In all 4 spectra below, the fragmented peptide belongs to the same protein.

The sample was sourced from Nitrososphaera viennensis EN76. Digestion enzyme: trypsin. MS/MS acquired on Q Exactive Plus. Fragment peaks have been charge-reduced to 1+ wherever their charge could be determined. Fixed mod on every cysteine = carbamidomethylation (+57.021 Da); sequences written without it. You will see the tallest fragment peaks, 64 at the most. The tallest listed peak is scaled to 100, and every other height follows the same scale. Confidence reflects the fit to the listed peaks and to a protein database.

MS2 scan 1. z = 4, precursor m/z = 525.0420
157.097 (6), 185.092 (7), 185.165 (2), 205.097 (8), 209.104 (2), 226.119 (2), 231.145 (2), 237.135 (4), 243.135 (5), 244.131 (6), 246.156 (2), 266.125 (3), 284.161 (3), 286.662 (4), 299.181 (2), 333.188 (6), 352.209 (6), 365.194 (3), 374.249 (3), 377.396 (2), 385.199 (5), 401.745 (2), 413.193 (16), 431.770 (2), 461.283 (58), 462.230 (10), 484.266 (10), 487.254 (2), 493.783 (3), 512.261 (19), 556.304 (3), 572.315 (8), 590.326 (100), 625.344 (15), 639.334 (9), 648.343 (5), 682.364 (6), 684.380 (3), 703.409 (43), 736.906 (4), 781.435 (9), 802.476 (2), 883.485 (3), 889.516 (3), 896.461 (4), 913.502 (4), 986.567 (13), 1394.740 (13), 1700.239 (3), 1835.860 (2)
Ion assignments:
374.249 → y3 +ARK
461.283 → y4 +S
231.145 → y4++
590.326 → y5 +E
703.409 → y6 +L
352.209 → y6++
802.476 → y7 +V
401.745 → y7++
889.516 → y8 +S
986.567 → y9 +P
493.783 → y9++
736.906 → y14++
205.097 → b2 +FG
413.193 → b4 +AH
512.261 → b5 +V
625.344 → b6 +I
682.364 → b7 +G
781.435 → b8 +V
896.461 → b9 +D
556.304 → b11++ +KS
648.343 → b13++ +PS
1394.740 → b14 +V
572.315 → y5-H2O
286.662 → y5-H2O++
639.334 → b13-H2O++
385.199 → a4
484.266 → a5
157.097 → GV internal
185.092 → SP internal
209.104 → AH internal
237.135 → HV internal
243.135 → LE internal
244.131 → DK internal
266.125 → GAH internal
284.161 → PSV internal
365.194 → GAHV internal
Proposed peptide: FGAHVIGVDKSPSVLESARK (confidence 0.99)

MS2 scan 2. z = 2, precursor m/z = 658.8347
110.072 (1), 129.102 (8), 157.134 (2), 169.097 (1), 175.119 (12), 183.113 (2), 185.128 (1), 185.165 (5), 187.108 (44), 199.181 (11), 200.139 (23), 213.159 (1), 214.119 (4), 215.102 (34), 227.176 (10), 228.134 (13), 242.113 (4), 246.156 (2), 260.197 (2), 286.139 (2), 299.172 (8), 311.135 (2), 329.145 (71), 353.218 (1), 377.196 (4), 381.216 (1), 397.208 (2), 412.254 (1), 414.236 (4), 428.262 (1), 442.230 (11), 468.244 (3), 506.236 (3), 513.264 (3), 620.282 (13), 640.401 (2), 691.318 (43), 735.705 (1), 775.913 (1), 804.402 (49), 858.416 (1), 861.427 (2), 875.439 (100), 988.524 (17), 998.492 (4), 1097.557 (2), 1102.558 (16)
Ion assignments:
175.119 → y1 +R
246.156 → y2 +A
377.196 → y3 +M
506.236 → y4 +E
620.282 → y5 +N
691.318 → y6 +A
804.402 → y7 +L
875.439 → y8 +A
988.524 → y9 +I
1102.558 → y10 +N
215.102 → b2 +DV
329.145 → b3 +N
442.230 → b4 +I
513.264 → b5 +A
858.416 → y8-NH3
311.135 → b3-H2O
187.108 → a2
414.236 → a4
157.134 → IA-CO internal
185.128 → IA internal
200.139 → NI-CO internal
214.119 → VN internal
228.134 → NI internal
299.172 → NIA internal
412.254 → NIAL internal
Proposed peptide: DVNIALANEMAR (confidence 0.99)

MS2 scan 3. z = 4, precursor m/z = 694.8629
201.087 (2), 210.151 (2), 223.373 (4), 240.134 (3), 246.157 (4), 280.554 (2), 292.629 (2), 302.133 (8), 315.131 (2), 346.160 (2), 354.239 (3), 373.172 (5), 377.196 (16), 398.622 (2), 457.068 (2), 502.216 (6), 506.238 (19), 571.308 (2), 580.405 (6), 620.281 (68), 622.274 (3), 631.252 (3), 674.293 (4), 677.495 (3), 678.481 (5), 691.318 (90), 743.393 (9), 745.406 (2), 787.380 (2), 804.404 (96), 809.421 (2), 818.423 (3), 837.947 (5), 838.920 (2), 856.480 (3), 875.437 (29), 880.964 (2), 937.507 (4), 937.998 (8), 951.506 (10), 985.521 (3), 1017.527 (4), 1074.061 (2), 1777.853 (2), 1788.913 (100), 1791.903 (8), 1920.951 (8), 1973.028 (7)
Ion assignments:
246.157 → y2 +AR
377.196 → y3 +M
506.238 → y4 +E
620.281 → y5 +N
691.318 → y6 +A
346.160 → y6++
804.404 → y7 +L
875.437 → y8 +A
818.423 → y14++
1791.903 → y16 +GV
1920.951 → y17 +E
1017.527 → y18++ +L
1074.061 → y19++ +L
302.133 → b3 +TAE
373.172 → b4 +A
502.216 → b5 +E
743.393 → b7 +KL
856.480 → b8 +L
985.521 → b9 +E
571.308 → b11++ +GV
837.947 → b15++
1788.913 → b16 +N
951.506 → b17++ +I
1973.028 → b18 +A
674.293 → y6-NH3
787.380 → y7-NH3
809.421 → y14-H2O++
201.087 → AE internal
315.131 → ANE internal
Proposed peptide: TAEAEKLLEGVYRDVNIALANEMAR (confidence 0.99)

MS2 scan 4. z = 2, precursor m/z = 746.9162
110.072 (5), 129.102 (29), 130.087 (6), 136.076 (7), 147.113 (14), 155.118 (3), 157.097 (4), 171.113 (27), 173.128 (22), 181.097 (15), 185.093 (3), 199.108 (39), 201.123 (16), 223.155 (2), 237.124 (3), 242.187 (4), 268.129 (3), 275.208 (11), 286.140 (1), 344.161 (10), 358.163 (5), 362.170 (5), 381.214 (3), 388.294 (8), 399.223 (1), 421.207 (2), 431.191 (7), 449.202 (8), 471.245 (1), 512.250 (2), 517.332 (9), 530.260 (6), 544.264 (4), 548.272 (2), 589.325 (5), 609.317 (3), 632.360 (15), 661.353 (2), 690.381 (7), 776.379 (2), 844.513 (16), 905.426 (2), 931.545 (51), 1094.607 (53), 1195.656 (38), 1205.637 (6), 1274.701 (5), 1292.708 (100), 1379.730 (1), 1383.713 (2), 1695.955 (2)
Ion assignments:
147.113 → y1 +K
275.208 → y2 +K
388.294 → y3 +L
517.332 → y4 +E
632.360 → y5 +D
844.513 → y7 +VI
931.545 → y8 +S
1094.607 → y9 +Y
1195.656 → y10 +T
1292.708 → y11 +P
1379.730 → y12 +S
201.123 → b2 +LS
399.223 → b4 +PT
129.102 → y1-H2O
130.087 → y1-NH3
589.325 → y10-H2O++
1274.701 → y11-H2O
381.214 → b4-H2O
173.128 → a2
157.097 → SP-CO internal
171.113 → PT-CO internal
181.097 → PT-H2O internal
185.093 → SP internal
199.108 → PT internal
242.187 → LK internal
268.129 → SPT-H2O internal
286.140 → SPT internal
344.161 → PTY-H2O internal
358.163 → IDE internal
362.170 → PTY internal
449.202 → SPTY internal
471.245 → IDEL internal
548.272 → PTYSV internal
661.353 → PTYSVI internal
136.076 → imm(Y)
Proposed peptide: LSPTYSVIDELKK (confidence 0.99)

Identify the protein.
UDP-N-acetyl-D-mannosamine dehydrogenase (NVIE_027330, A0A060HPE7).

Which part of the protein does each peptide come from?
FGAHVIGVDKSPSVLESARK (43-62), TAEAEKLLEGVYRDVNIALANEMAR (227-251), DVNIALANEMAR (240-251), LSPTYSVIDELKK (357-369).

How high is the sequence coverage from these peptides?
58 of 457 residues, which is 13%.